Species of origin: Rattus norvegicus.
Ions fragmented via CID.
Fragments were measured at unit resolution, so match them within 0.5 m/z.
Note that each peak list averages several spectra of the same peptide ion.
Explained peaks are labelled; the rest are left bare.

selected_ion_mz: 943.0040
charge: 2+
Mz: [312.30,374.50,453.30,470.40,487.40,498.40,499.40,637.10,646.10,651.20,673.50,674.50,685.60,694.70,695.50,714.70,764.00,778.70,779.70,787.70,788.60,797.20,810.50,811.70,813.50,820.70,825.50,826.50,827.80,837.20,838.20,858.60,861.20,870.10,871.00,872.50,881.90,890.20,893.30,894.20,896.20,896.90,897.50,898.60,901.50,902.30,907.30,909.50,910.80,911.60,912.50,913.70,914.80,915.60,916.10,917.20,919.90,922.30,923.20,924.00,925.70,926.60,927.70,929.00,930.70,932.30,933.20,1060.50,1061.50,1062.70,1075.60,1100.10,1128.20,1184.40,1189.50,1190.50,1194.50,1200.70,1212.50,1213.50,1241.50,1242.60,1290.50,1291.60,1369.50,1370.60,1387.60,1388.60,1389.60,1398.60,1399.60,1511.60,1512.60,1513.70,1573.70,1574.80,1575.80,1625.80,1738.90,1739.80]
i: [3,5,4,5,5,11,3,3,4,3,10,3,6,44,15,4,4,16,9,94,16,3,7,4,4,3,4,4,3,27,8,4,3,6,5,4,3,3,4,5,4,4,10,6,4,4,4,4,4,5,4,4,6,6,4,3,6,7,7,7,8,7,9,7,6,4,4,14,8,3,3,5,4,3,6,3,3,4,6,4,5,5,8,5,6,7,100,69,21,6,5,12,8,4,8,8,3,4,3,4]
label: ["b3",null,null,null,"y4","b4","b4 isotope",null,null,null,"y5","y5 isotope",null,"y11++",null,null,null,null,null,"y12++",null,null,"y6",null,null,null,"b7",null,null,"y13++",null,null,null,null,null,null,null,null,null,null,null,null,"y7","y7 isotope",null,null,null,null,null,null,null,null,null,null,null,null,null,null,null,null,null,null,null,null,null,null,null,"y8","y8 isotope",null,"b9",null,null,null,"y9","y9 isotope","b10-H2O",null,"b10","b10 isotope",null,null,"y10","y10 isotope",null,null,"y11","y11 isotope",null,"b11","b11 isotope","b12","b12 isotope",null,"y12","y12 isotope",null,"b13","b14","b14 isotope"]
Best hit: VLVWPTEYSHWINIK
How sure: very strong, 99%
Mods: none
Molecular formula: C92H133N21O22
Monoisotopic mass: 1883.9934 Da
Share of listed intensity explained: 59%
Cleavages seen: 13 of 14
Protein match: UDP-glucuronosyltransferase 2B1 (Ugt2b1, P09875)